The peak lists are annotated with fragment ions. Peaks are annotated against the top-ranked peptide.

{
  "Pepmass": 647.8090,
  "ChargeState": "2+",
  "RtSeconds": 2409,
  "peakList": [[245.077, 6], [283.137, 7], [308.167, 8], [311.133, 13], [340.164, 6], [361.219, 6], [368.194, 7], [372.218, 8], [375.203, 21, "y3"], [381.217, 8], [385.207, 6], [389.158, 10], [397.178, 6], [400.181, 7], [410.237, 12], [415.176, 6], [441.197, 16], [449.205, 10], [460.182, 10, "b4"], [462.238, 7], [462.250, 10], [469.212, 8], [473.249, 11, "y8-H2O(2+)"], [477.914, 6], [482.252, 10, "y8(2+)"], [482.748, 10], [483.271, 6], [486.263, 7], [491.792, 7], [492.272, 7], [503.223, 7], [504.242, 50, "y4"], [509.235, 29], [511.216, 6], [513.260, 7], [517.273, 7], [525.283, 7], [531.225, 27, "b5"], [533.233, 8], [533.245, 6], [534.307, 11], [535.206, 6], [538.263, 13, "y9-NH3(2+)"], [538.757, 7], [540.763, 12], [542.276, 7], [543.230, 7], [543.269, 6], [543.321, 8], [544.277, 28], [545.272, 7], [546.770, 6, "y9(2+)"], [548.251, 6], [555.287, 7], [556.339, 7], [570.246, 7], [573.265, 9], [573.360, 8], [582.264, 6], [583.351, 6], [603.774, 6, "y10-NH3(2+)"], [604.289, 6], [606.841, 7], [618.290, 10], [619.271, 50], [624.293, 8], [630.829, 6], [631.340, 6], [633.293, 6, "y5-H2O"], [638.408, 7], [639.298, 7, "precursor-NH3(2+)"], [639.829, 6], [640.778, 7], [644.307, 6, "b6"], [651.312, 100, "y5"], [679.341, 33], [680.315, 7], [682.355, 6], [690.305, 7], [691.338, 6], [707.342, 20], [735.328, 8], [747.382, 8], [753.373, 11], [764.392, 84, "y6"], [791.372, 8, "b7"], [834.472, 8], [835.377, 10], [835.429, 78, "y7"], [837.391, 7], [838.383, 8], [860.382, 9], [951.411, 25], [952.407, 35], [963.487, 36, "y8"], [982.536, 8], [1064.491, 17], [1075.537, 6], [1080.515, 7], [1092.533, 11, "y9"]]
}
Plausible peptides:
1. AMEQALFEEAR	0.99
PTMs: none
Formula: C55H87N15O19S
Monoisotopic mass: 1293.6023 Da
Error: +0.9 ppm
Cleavages seen: 7 of 10
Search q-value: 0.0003
Neutral mass: 1293.603 Da

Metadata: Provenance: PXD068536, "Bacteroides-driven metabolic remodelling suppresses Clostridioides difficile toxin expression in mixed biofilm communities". The sample was sourced from Phocaeicola dorei CL02T00C15. Experimental condition: strain: CL02T00C15; medium: SAB+ broth. Enzymatic digestion was performed using trypsin. Spectra from timsTOF Pro.